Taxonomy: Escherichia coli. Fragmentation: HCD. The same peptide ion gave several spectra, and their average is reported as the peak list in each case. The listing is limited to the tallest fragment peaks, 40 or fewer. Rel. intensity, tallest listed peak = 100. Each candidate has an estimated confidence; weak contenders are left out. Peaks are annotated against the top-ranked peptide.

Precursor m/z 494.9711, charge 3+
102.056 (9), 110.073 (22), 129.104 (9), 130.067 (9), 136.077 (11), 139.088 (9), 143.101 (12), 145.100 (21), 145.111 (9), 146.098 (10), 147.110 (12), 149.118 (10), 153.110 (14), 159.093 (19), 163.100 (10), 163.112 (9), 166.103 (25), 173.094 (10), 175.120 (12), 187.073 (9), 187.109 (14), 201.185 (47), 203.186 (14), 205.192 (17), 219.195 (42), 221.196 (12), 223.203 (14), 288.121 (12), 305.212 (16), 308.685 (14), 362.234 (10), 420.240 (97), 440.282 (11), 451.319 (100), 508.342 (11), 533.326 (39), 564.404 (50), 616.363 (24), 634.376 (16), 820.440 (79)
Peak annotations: y_1+ (451.319), y_2+ (564.404), b_1+ (420.240), b_2+ (533.326), b_3+ (634.376), b_5+ (820.440), b_3-H2O+ (616.363), int(TA-CO) (145.100), int(TA) (173.094), int(AD) (187.073), int(TAD) (288.121), cleaved tag (305.212)
Interpretation: (+304.21)-DITADVLK(+304.21) (prob. 99%)
Mods: an iTRAQ 8-plex tag on the N-terminus and an iTRAQ 8-plex tag on K8; Bonds covered: 6 of 7; Protein: Chaperone protein Skp (skp, P0AEU7); Residues: 151-158; Taxon: Escherichia coli; Order taken from the database: A4-D5